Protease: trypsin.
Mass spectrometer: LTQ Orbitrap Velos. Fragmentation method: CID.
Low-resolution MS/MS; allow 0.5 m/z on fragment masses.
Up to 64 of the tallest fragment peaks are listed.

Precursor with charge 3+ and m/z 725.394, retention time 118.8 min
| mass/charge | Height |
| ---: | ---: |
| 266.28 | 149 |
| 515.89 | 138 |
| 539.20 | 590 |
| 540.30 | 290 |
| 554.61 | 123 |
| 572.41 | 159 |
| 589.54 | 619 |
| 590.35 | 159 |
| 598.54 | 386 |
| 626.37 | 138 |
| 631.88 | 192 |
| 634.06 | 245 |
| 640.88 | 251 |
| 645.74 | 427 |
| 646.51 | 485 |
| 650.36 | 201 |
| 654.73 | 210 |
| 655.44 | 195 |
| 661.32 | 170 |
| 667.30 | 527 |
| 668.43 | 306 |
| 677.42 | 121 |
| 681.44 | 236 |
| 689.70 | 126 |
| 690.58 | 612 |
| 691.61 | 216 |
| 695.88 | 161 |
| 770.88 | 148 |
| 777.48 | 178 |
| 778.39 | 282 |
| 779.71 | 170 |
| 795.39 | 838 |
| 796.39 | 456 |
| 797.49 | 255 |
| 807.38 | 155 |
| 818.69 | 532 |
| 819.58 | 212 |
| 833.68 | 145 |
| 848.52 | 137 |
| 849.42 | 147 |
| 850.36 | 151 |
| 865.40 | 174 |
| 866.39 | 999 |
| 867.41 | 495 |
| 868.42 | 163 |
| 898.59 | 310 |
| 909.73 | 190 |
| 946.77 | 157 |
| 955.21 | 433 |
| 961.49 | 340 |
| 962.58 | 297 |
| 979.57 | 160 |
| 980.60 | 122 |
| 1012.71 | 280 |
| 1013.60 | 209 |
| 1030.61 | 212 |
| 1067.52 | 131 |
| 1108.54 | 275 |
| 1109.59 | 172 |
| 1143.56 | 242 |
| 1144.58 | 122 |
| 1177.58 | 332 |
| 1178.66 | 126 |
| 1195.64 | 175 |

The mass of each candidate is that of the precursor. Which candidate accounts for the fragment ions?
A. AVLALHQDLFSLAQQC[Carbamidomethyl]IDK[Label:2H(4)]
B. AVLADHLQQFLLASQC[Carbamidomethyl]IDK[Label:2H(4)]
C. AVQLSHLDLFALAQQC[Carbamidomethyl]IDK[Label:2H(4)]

A fits best. Totals of matched b and y ions: 18 for A, 8 for B and 15 for C.

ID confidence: high
Peak annotations: y4 at 539.20; b11^2 at 598.54; b12^2 or y11-18^2 at 654.73; y5 at 667.30; b13-18^2 at 681.44; b13^2 at 690.58; y6 at 795.39; y6+i at 796.39; b15^2 at 818.69; y7 at 866.39; y7+i at 867.41; b16^2 at 898.59; b17^2 at 955.21; b9 at 961.49; y8 at 979.57; y8+i at 980.60; b18^2 at 1012.71; b10 at 1108.54; b10+i at 1109.59; b11-18 at 1177.58; b11-18+i at 1178.66; b11 at 1195.64